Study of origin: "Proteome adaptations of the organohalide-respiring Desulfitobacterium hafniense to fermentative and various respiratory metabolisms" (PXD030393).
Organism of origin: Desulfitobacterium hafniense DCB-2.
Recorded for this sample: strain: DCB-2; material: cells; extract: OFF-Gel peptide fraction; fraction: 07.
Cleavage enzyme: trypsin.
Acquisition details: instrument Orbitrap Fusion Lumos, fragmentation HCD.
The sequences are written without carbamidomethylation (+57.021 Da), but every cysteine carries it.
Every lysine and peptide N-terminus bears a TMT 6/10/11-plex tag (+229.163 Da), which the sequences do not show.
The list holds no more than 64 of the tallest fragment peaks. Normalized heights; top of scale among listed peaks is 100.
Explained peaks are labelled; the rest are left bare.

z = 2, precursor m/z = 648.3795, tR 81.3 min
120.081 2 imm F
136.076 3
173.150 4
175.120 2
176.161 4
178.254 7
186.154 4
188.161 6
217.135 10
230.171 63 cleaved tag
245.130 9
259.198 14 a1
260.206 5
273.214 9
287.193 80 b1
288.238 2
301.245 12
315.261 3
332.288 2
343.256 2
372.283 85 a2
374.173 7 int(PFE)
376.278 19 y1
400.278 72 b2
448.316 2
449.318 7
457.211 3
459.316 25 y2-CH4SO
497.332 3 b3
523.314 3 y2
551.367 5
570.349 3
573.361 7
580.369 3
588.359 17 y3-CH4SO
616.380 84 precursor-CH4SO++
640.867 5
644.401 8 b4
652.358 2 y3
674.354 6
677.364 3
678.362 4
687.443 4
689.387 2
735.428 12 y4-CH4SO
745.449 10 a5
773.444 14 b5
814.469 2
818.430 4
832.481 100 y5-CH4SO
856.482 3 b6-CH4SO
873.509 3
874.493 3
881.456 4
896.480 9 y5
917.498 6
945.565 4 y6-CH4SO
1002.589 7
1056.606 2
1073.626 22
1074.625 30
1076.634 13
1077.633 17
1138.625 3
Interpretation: GIPFEM[Oxidation]K 99%
Formula: C54[13C]8H100N10[15N]2O15S | Error: +6.4 ppm | Intensity explained: 71% | Cleavages seen: 6 of 6